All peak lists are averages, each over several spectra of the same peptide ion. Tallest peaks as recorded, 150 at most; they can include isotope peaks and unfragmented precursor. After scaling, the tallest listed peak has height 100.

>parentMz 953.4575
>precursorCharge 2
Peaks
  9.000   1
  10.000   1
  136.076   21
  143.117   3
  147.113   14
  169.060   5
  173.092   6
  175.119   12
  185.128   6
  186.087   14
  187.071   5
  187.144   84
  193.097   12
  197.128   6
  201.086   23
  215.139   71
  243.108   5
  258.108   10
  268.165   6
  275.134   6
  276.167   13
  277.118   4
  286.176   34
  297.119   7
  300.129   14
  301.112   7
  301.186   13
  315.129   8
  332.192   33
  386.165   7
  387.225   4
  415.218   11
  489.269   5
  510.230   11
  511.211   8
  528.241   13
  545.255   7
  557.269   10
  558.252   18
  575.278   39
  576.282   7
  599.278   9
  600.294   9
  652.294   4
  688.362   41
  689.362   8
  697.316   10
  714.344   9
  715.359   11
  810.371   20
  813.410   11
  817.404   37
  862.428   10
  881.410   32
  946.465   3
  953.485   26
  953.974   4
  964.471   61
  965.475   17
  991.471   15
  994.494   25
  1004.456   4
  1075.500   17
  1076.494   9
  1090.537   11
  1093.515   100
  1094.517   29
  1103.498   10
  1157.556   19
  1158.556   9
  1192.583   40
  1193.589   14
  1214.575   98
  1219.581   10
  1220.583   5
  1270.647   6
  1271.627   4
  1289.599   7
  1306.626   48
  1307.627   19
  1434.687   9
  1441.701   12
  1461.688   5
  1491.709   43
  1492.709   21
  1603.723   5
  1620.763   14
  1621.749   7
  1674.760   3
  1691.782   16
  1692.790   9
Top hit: TLTENQEVEFGIEN[Deamidated]GPK
ID confidence: 98%
Modified residues: deamidation on N14 | Monoisotopic mass: 1904.9004 Da | Intensity explained: 19% | Bond coverage: 10 of 16 | Protein: Cold shock-like protein CspI (cspI, P0A986) | Organism: Escherichia coli
Annotation: 147.11 is y1+, 187.14 is a2+, 197.13 is b2-H2O+, 215.14 is b2+, 301.19 is y3+, 545.26 is y5+, 715.36 is y7+, 862.43 is y8+, 991.47 is y9+, 1090.54 is y10+, 1219.58 is y11+, 1220.58 is y11+ isotope, 1461.69 is y13+, 1691.78 is y15+, 1692.79 is y15+ isotope
Probable second peptide in the scan: TLAEGQNVEFEIQDGQK [z=2] - 286.18 is b3+, 332.19 is y3+, 415.22 is b4+, 575.28 is y5+, 600.29 is b6+, 688.36 is y6+, 714.34 is b7+, 813.41 is b8+, 817.40 is y7+, 964.47 is y8+, 1093.52 is y9+, 1192.58 is y10+, 1306.63 is y11+, 1434.69 is y12+, 1491.71 is y13+, 1620.76 is y14+

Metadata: Sample: Escherichia coli. Dissociation method: HCD.